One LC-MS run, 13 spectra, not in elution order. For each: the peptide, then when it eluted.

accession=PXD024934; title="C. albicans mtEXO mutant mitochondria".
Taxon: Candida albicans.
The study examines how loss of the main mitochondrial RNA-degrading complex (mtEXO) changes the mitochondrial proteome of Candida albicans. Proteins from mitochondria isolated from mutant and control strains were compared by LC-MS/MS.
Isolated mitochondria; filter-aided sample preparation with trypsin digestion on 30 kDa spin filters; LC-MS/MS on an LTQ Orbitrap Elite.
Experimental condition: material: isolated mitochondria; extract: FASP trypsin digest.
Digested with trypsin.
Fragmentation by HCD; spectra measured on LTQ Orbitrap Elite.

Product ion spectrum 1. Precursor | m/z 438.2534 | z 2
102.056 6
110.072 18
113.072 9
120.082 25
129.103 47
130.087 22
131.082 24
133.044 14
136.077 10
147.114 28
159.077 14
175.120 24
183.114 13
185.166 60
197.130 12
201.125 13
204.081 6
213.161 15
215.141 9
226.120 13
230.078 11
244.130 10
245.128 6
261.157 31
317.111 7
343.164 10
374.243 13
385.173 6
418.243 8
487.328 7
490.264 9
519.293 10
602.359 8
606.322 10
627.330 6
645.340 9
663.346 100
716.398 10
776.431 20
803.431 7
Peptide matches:
  VLGSTGVSR (near certain)
Peak labels: 175.120 is y1, 185.166 is a2, 213.161 is b2, 226.120 is internal GVS-H2O, 244.130 is internal GVS, 245.128 is y2-NH3, 418.243 is y4, 519.293 is y5, 606.322 is y6, 645.340 is y7-H2O, 663.346 is y7, 776.431 is y8
Apparently also in the isolation window: ASNDLINK [z=2] - 147.114 is y1, 159.077 is b2, 261.157 is y2, 374.243 is y3, 487.328 is y4, 716.398 is y6, 803.431 is y7
RT: 29.7 min

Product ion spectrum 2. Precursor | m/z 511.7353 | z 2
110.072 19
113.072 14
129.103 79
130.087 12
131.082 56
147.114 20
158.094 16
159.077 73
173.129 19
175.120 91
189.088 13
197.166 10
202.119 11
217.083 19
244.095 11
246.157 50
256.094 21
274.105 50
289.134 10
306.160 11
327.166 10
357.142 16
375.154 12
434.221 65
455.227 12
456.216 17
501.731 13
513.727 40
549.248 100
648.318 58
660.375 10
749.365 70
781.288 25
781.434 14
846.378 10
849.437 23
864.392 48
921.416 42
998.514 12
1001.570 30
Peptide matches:
  TGDTVDQMR (near certain)
Peak labels: 131.082 is a2, 158.094 is y1-NH3, 159.077 is b2, 175.120 is y1, 189.088 is internal DT-CO, 217.083 is internal DT, 244.095 is internal DQ, 256.094 is b3-H2O, 274.105 is b3, 289.134 is y2-NH3, 306.160 is y2, 357.142 is b4-H2O, 375.154 is b4, 434.221 is y3, 456.216 is b5-H2O, 549.248 is y4, 648.318 is y5, 749.365 is y6, 846.378 is y7-H2O, 864.392 is y7, 921.416 is y8
RT: 28.7 min

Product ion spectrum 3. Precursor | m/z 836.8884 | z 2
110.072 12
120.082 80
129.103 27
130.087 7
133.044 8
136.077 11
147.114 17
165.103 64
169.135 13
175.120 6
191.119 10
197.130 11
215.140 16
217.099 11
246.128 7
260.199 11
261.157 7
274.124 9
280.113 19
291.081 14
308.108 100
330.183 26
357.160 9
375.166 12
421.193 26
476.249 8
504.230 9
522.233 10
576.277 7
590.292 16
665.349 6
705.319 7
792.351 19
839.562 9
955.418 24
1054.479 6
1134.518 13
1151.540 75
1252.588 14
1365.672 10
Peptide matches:
  FC[Carbamidomethyl]LTPVYSDNTNNK (near certain)
Peak labels: 120.082 is Imm-F, 129.103 is y1-H2O, 130.087 is y1-NH3, 133.044 is Imm-C(cam), 136.077 is Imm-Y, 147.114 is y1, 169.135 is internal PV-CO, 197.130 is internal PV, 215.140 is internal LT, 246.128 is internal C[Carbamidomethyl]L-CO, 261.157 is y2, 274.124 is internal C[Carbamidomethyl]L, 280.113 is a2, 308.108 is b2, 421.193 is b3, 476.249 is y4, 504.230 is b4-H2O, 576.277 is y10++, 590.292 is y5, 705.319 is y6, 792.351 is y7, 955.418 is y8, 1054.479 is y9, 1134.518 is y10-NH3, 1151.540 is y10, 1252.588 is y11, 1365.672 is y12
RT: 78.2 min

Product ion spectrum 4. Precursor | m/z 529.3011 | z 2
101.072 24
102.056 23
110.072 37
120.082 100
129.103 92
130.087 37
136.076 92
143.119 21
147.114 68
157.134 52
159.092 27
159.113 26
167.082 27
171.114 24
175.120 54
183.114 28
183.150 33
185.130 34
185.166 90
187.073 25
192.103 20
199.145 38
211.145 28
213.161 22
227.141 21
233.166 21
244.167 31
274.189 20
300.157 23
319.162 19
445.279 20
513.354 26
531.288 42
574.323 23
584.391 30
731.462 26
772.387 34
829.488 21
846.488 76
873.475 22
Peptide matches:
  LADAIEANLK (near certain)
Peak labels: 102.056 is Imm-E, 129.103 is y1-H2O, 130.087 is y1-NH3, 147.114 is y1, 157.134 is a2, 185.130 is b2, 300.157 is b3, 445.279 is y4, 574.323 is y5, 873.475 is y8
Apparently also in the isolation window: VIDFAIKPR [z=2] - 175.120 is y1, 213.161 is b2, 513.354 is y4, 584.391 is y5, 731.462 is y6, 846.488 is y7
RT: 63.6 min

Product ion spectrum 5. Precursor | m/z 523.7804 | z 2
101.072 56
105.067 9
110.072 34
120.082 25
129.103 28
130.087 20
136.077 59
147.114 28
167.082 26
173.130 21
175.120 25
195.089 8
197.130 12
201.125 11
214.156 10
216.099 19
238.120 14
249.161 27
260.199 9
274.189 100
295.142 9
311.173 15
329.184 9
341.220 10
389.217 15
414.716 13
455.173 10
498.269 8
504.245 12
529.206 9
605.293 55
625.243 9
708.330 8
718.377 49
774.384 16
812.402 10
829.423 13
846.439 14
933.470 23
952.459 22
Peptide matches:
  LSQLTDDVR (near certain)
Peak labels: 101.072 is Imm-Q, 173.130 is a2, 175.120 is y1, 201.125 is b2, 216.099 is internal SQ, 274.189 is y2, 311.173 is b3-H2O, 329.184 is b3, 389.217 is y3, 414.716 is y7-H2O++, 504.245 is y4, 605.293 is y5, 718.377 is y6, 846.439 is y7, 933.470 is y8
RT: 45.8 min

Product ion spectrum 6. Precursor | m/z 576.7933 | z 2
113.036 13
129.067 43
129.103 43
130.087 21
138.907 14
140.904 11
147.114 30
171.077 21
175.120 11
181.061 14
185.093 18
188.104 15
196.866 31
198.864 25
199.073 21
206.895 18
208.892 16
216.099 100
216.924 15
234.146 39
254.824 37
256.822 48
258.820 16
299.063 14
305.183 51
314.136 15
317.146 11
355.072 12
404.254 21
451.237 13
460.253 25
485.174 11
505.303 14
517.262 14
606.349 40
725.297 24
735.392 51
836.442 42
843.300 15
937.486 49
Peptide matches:
  TNTTETTVASK (near certain)
Peak labels: 129.103 is y1-H2O, 130.087 is y1-NH3, 147.114 is y1, 188.104 is a2, 199.073 is b2-NH3, 216.099 is b2, 234.146 is y2, 305.183 is y3, 317.146 is b3, 404.254 is y4, 505.303 is y5, 517.262 is y10-H2O++, 606.349 is y6, 735.392 is y7, 836.442 is y8, 937.486 is y9
RT: 19.9 min

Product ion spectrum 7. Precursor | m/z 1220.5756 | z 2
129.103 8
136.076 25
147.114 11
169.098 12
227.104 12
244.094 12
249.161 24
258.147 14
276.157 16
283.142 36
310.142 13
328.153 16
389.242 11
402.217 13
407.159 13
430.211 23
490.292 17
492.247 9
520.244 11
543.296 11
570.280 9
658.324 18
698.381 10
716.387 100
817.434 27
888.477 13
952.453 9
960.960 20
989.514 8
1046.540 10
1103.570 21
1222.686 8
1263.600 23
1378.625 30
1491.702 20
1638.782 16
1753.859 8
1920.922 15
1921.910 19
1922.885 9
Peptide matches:
  LYGGEPANFLDC[Carbamidomethyl]GGTATPETIEK (near certain)
Peak labels: 129.103 is y1-H2O, 136.076 is Imm-Y, 147.114 is y1, 169.098 is internal PA, 227.104 is internal EP, 244.094 is internal GGE, 249.161 is a2, 258.147 is y2-H2O, 276.157 is y2, 283.142 is internal PAN, 310.142 is internal TPE-H2O, 328.153 is internal TPE, 389.242 is y3, 407.159 is internal YGGE, 430.211 is internal PANF, 490.292 is y4, 492.247 is a5, 520.244 is b5, 543.296 is internal PANFL, 570.280 is internal PETIE, 658.324 is internal PANFLD, 698.381 is y6-H2O, 716.387 is y6, 817.434 is y7, 888.477 is y8, 952.453 is y18-NH3++, 960.960 is y18++, 989.514 is y9, 1046.540 is y10, 1103.570 is y11, 1263.600 is y12, 1378.625 is y13, 1491.702 is y14, 1638.782 is y15, 1920.922 is y18, 1921.910 is y18 iso1
RT: 104.9 min

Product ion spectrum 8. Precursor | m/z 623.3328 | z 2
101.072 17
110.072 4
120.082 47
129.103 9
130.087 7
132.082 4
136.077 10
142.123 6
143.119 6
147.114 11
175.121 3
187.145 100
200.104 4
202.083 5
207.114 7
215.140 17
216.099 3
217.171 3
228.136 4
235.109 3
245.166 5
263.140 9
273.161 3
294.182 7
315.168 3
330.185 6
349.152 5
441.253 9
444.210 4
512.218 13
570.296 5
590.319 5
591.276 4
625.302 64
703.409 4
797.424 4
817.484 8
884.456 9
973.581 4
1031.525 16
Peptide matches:
  TIFSNLEFFK (near certain)
Peak labels: 120.082 is Imm-F, 129.103 is y1-H2O, 130.087 is y1-NH3, 147.114 is y1, 187.145 is a2, 202.083 is internal SN, 207.114 is internal FS-CO, 215.140 is b2, 228.136 is internal NL, 235.109 is internal FS, 294.182 is y2, 315.168 is internal SNL, 349.152 is internal FSN, 441.253 is y3, 444.210 is internal SNLE, 570.296 is y4, 797.424 is y6, 884.456 is y7, 1031.525 is y8
RT: 140.1 min

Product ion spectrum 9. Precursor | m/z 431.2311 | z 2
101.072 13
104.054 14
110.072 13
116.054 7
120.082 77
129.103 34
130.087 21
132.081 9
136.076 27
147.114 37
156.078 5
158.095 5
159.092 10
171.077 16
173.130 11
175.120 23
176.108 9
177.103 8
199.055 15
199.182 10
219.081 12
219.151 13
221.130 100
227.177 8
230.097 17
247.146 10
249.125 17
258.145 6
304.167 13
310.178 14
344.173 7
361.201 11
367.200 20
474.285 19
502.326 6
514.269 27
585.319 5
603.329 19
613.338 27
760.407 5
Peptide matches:
  TFVFGYK (near certain)
Peak labels: 120.082 is Imm-F, 129.103 is y1-H2O, 130.087 is y1-NH3, 136.076 is Imm-Y, 147.114 is y1, 219.151 is internal FV-CO, 221.130 is a2, 247.146 is internal FV, 249.125 is b2, 304.167 is internal VFG, 310.178 is y2, 367.200 is y3, 514.269 is y4, 613.338 is y5, 760.407 is y6
RT: 74.9 min

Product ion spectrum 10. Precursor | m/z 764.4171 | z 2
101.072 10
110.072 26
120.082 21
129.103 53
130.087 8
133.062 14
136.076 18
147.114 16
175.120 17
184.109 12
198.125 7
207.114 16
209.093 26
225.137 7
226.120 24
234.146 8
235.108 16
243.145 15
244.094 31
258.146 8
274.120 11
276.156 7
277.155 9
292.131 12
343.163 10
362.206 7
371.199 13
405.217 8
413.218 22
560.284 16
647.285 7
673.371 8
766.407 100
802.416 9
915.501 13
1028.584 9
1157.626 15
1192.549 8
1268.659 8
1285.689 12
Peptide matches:
  NKQEILEIFHEK (near certain)
Peak labels: 101.072 is Imm-Q, 110.072 is Imm-H, 120.082 is Imm-F, 129.103 is y1-H2O, 130.087 is y1-NH3, 147.114 is y1, 225.137 is b2-H2O, 226.120 is b2-NH3, 243.145 is b2, 258.146 is y2-H2O, 276.156 is y2, 413.218 is y3, 560.284 is y4, 673.371 is y5, 802.416 is y6, 915.501 is y7, 1028.584 is y8, 1157.626 is y9, 1268.659 is y10-NH3, 1285.689 is y10
RT: 71.8 min

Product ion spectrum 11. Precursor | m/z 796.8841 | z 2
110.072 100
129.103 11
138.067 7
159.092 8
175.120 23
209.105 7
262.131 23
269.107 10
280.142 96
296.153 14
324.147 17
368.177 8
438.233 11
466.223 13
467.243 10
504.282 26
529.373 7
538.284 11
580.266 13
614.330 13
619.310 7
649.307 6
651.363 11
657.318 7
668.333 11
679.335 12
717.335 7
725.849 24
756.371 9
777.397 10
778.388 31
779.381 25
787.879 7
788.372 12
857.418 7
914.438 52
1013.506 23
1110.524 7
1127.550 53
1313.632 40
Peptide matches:
  AAHWNVGTHDTVER (near certain)
Peak labels: 110.072 is Imm-H, 159.092 is Imm-W, 175.120 is y1, 209.105 is internal AH, 262.131 is b3-H2O, 280.142 is b3, 296.153 is internal HW-CO, 324.147 is internal HW, 466.223 is b4, 504.282 is y4, 580.266 is b5, 619.310 is y5, 657.318 is y11++, 679.335 is b6, 717.335 is y12-NH3++, 725.849 is y12++, 756.371 is y6, 787.879 is parent-H2O++, 788.372 is parent-NH3++, 857.418 is y7, 914.438 is y8, 1013.506 is y9, 1110.524 is y10-NH3, 1127.550 is y10, 1313.632 is y11
RT: 35.5 min

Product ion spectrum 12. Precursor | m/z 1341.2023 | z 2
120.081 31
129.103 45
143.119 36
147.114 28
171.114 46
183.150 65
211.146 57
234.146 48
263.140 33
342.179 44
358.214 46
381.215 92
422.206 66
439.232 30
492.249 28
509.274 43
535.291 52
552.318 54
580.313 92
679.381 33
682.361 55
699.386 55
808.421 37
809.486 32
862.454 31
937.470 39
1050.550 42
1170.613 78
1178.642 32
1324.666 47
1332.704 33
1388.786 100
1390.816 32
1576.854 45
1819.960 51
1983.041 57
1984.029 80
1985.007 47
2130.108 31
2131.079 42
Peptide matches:
  GLGNPLFYNESTPIKLEEVAQFSK (near certain)
Peak labels: 120.081 is Imm-F, 129.103 is y1-H2O, 143.119 is a2, 147.114 is y1, 171.114 is b2, 183.150 is internal PL-CO, 211.146 is internal PL, 234.146 is y2, 342.179 is b4, 358.214 is internal PLF, 381.215 is y3, 422.206 is b5-NH3, 439.232 is b5, 492.249 is y4-NH3, 509.274 is y4, 535.291 is b6-NH3, 552.318 is b6, 580.313 is y5, 679.381 is y6, 682.361 is b7-NH3, 699.386 is b7, 808.421 is y7, 862.454 is b8, 937.470 is y8, 1050.550 is y9, 1170.613 is y20++, 1178.642 is y10, 1332.704 is parent-NH3++, 1388.786 is y12, 1576.854 is y14, 1819.960 is y16, 1983.041 is y17, 1984.029 is y17 iso1, 1985.007 is b18-H2O, 2130.108 is y18
RT: 133.5 min

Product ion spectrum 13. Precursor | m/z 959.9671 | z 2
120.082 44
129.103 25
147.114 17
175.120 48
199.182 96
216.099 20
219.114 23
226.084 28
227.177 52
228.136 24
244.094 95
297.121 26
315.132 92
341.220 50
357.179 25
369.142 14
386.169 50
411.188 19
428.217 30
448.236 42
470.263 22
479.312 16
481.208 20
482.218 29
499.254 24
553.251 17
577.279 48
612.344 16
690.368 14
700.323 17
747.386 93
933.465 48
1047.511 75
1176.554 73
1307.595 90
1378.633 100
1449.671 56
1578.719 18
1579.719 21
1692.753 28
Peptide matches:
  IINEAAMENWGIEC[Carbamidomethyl]IR (near certain)
Peak labels: 175.120 is y1, 199.182 is a2, 216.099 is internal NE-CO, 226.084 is internal NE-H2O, 227.177 is b2, 228.136 is internal IN, 244.094 is internal NE, 297.121 is internal NEA-H2O, 315.132 is internal NEA, 341.220 is b3, 357.179 is internal INE, 386.169 is internal NEAA, 428.217 is internal INEA, 448.236 is y3, 470.263 is b4, 577.279 is y4, 612.344 is b6, 690.368 is y5, 747.386 is y6, 933.465 is y7, 1047.511 is y8, 1176.554 is y9, 1307.595 is y10, 1378.633 is y11, 1449.671 is y12, 1578.719 is y13, 1579.719 is y13 iso1, 1692.753 is y14
RT: 122.9 min